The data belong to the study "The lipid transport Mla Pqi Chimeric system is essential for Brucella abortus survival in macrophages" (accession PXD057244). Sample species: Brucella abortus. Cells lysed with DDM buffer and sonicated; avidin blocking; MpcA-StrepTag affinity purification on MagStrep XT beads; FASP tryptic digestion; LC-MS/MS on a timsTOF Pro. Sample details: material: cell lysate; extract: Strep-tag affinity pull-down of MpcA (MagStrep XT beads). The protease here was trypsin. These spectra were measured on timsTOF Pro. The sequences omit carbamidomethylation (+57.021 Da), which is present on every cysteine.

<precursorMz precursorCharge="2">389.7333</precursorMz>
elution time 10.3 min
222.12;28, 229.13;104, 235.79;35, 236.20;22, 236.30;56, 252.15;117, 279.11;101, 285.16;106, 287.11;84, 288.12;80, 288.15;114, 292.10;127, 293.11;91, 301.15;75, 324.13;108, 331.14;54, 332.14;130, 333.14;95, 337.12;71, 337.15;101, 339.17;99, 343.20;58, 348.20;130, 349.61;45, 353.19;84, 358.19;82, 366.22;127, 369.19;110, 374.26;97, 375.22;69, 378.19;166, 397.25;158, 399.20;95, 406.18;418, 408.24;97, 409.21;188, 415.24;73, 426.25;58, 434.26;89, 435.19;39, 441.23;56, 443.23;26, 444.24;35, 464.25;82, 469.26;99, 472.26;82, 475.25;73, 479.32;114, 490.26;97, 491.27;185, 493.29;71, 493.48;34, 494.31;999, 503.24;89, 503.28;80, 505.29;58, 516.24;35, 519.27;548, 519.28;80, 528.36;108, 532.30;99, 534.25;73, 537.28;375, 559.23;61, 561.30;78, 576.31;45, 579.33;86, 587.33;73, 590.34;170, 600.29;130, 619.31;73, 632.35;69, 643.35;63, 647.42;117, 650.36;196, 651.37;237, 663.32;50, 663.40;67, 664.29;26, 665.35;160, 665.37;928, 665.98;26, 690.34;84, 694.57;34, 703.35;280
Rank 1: LGNPHLK
P(correct): 90%
Close rivals: none found
Elemental formula: C35H59N11O9 | Precursor mass error: +3.0 ppm | Protein: tetrahydrofolate synthase (folC, Q57AF4) | Order not shown by the fragments: G2-N3
Interpreted peaks: 397.25 y3; 494.31 y4; 665.37 y6; 285.16 b3; 519.27 b5; 632.35 b6; 491.27 a5; 406.18 internal-GNPH